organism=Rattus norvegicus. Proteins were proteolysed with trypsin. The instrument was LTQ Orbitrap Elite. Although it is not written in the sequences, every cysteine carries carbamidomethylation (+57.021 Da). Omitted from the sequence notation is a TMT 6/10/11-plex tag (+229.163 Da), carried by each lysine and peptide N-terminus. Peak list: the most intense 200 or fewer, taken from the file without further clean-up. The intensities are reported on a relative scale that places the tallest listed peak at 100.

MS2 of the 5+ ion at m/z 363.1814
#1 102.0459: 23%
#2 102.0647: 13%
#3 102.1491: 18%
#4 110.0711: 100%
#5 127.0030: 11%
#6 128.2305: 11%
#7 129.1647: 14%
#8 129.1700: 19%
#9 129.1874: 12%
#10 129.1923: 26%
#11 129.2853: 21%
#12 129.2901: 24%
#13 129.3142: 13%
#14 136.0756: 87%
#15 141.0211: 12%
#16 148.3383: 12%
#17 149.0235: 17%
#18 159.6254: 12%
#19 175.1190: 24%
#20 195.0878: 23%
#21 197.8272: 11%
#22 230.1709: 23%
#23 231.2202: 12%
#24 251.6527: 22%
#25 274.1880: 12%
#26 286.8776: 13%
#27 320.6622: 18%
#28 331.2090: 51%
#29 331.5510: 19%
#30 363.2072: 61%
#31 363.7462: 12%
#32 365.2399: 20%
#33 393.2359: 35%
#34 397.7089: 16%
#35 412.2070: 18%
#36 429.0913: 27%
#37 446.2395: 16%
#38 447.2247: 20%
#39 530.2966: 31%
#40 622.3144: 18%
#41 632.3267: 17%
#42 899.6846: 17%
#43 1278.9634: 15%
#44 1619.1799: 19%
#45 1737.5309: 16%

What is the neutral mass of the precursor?
Result 1810.871 Da; calc: (m/z − 1.00728) × 5.

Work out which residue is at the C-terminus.
That is arginine (R).

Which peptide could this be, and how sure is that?
1. YHYEAAAHGHDGVR [very strong]

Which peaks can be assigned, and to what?
immonium H 110.0711
immonium Y 136.0756
y3 331.2090
b1 393.2359
b2 530.2966
y1 175.1190
HG internal 195.0878
whole tag 230.1709
a1 365.2399
b5²⁺ 447.2247
y6-H2O 622.3144
y6²⁺ 320.6622
y4 446.2395
y2 274.1880

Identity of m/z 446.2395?
m/z 446.2395 represents y4, namely the last 4 residues (DGVR), charge 1+.

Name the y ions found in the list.
y1, y2, y3, y4 and y6.

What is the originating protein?
Hyaluronan and proteoglycan link protein 4 (Hapln4, A0ABK0LGA2), residues 180 to 193.

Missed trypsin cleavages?
Zero missed sites.